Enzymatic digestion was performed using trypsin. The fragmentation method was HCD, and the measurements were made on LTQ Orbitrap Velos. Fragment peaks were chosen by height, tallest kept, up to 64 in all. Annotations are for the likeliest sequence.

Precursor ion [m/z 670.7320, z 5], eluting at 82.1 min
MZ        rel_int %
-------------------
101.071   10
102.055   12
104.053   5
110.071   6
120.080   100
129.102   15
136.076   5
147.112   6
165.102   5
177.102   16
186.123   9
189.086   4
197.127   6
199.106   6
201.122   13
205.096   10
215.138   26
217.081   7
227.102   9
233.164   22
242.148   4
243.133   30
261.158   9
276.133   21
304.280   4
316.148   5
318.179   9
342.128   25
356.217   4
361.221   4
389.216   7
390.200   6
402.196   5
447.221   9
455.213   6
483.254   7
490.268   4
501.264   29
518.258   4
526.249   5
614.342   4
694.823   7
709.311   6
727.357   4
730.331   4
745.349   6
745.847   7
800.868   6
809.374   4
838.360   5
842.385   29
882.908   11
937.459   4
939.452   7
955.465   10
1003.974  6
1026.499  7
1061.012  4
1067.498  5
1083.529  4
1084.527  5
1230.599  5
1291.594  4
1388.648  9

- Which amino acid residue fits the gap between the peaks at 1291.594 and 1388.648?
  Delta = 97.054; match: proline (P) (residue mass 97.053).

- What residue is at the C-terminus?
  Lysine, written K.

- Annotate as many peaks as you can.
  {"101.071": "imm. Q", "102.055": "imm. E", "104.053": "imm. M", "110.071": "imm. H", "120.080": "imm. F", "129.102": "y_1-18", "147.112": "y_1", "177.102": "int(GF-28)", "186.123": "b_2", "189.086": "int(SE-28)", "197.127": "int(VP)", "199.106": "int(TP)", "205.096": "int(GF)", "215.138": "int(IE-28)", "217.081": "int(SE)", "227.102": "int(PE)", "233.164": "int(FI-28)", "242.148": "int(LAG)", "243.133": "int(IE)", "261.158": "int(FI)", "276.133": "int(FQ)", "316.148": "int(SEV)", "318.179": "int(GFI)", "342.128": "int(PED)", "356.217": "int(IEL)", "389.216": "int(LFQ)", "390.200": "y_3", "402.196": "b_4", "447.221": "int(GFIE)", "455.213": "int(EVPE)", "483.254": "b_5-18", "490.268": "int(LFQT)", "501.264": "b_5", "518.258": "int(ELFQ)", "526.249": "int(PEDLA)", "694.823": "y_12^2", "709.311": "y_6", "727.357": "b_7", "745.349": "y_13^2", "745.847": "y_13^2 iso1", "800.868": "y_14-17^2", "809.374": "y_14^2", "838.360": "y_7", "842.385": "b_8", "882.908": "y_15^2", "937.459": "b_9-18", "939.452": "y_16^2", "955.465": "b_9", "1003.974": "y_17^2", "1026.499": "b_10", "1067.498": "y_9", "1083.529": "b_11", "1084.527": "b_11 iso1", "1230.599": "b_12", "1291.594": "y_11", "1388.648": "y_12"}

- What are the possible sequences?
  GKSEVPEDLAGFIELFQTPSHTKESMTNEK
Probability correct: 0.99
Not ruled out: none

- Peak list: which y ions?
  y1, y3, y6, y7, y9, y11, y12, y13, y14, y15, y16 and y17.

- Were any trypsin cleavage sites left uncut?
  Yes: after K2 and K23 (2 in all).